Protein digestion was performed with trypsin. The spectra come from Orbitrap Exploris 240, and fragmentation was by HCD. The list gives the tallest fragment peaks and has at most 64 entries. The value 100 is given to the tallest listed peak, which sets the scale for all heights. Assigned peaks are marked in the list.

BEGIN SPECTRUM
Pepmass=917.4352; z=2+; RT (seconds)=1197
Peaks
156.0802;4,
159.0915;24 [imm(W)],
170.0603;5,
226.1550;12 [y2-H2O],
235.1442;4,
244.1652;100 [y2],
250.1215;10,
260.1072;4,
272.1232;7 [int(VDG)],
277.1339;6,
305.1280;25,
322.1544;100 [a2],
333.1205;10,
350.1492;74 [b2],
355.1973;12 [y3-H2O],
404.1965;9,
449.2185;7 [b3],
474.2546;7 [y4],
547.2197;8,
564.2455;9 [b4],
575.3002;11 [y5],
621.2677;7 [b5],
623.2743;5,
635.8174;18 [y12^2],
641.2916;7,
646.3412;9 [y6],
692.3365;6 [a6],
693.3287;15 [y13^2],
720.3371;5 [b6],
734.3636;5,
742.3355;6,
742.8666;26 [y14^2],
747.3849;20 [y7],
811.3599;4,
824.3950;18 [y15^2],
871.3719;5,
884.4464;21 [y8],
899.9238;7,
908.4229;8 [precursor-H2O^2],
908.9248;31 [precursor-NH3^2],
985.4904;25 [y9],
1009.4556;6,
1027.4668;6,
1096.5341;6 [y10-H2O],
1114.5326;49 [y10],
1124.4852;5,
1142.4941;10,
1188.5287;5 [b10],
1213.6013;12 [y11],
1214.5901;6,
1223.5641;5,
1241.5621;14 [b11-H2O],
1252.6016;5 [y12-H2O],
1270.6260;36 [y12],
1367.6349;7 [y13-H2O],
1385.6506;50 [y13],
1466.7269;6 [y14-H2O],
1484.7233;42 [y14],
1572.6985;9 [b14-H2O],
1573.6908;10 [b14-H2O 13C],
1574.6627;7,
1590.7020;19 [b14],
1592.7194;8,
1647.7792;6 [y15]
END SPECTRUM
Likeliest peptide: WYVDGVETHTATTEPK (99%)
Mass error: -1.2 ppm
Bonds covered: 13 of 15
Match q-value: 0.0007
Order taken from the database: T13-E14, P15-K16